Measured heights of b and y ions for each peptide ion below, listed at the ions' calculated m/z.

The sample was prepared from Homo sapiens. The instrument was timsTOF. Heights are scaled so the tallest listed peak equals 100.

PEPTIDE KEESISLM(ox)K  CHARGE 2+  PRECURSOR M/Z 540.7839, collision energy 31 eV
787.420 = 100 "b7"
258.145 = 68 "b2"
294.148 = 53 "y2"
587.304 = 53 "b5"
823.423 = 50 "y7"
407.232 = 50 "y3"
494.264 = 50 "y4"
387.187 = 48 "b3"
607.348 = 45 "y5"
674.336 = 43 "b6"
474.219 = 42 "b4"
952.466 = 38 "y8"
694.380 = 7 "y6"
934.455 = 7 "b8"

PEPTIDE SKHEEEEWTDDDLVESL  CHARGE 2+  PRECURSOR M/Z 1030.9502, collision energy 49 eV
482.236 = 100 "b4"
740.321 = 94 "b6"
869.364 = 48 "b7"
611.278 = 37 "b5"
1156.491 = 31 "b9"
348.177 = 29 "y3"
447.245 = 25 "y4"
1055.443 = 25 "b8"

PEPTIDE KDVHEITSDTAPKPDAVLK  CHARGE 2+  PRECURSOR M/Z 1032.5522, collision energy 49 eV
823.431 = 100 "b7"
867.530 = 78 "y8"
260.197 = 72 "y2"
609.299 = 68 "b5"
642.382 = 64 "y6"
1197.575 = 47 "b11"
722.383 = 46 "b6"
480.257 = 31 "b4"
910.463 = 30 "b8"
1455.805 = 21 "y14"

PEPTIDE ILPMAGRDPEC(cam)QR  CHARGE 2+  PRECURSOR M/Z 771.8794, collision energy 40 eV
689.304 = 100 "y5"
463.208 = 48 "y3"
804.331 = 47 "y6"
854.455 = 29 "b8"
1080.551 = 17 "b10"

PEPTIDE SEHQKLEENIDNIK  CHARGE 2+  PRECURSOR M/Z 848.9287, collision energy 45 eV
374.240 = 100 "y3"
354.141 = 68 "b3"
723.378 = 55 "b6"
1215.658 = 52 "y10"
1095.506 = 37 "b9"
1087.563 = 28 "y9"
845.436 = 11 "y7"

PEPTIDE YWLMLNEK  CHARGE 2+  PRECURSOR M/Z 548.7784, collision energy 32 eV
747.407 = 100 "y6"
350.150 = 89 "b2"
463.234 = 83 "b3"
634.323 = 82 "y5"
503.282 = 74 "y4"
594.274 = 66 "b4"
933.486 = 66 "y7"
390.198 = 55 "y3"
276.155 = 51 "y2"

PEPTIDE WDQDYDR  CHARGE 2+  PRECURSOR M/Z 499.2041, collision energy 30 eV
696.295 = 100 "y5"
568.236 = 95 "y4"
453.209 = 93 "y3"
811.322 = 71 "y6"
430.172 = 60 "b3"
290.146 = 41 "y2"

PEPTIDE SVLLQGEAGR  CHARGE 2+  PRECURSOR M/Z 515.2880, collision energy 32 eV
489.242 = 100 "y5"
730.384 = 89 "y7"
187.108 = 72 "b2"
843.468 = 65 "y8"
232.140 = 56 "y2"
617.300 = 48 "y6"
432.220 = 34 "y4"
303.178 = 23 "y3"
798.436 = 19 "b8"

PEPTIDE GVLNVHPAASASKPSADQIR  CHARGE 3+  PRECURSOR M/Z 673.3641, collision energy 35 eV
689.358 = 100 "y6"
788.441 = 63 "b8"
1301.681 = 61 "y13"
786.410 = 58 "y7"
393.709 = 57 "y7++"
270.181 = 49 "b3"
931.498 = 46 "y18++"
384.224 = 44 "b4"
602.326 = 36 "y5"
1001.537 = 36 "y9"
817.934 = 34 "y16++"
946.510 = 29 "b10"
1159.607 = 28 "y11"
717.404 = 28 "b7"
699.870 = 24 "y14++"
768.400 = 22 "y15++"
552.793 = 22 "b12++"
1072.575 = 19 "y10"
1017.548 = 17 "b11"
1232.675 = 17 "b13"
1104.580 = 16 "b12"
416.262 = 15 "y3"
859.478 = 15 "b9"
865.945 = 13 "b18++"
620.352 = 10 "b6"
914.505 = 5 "y8"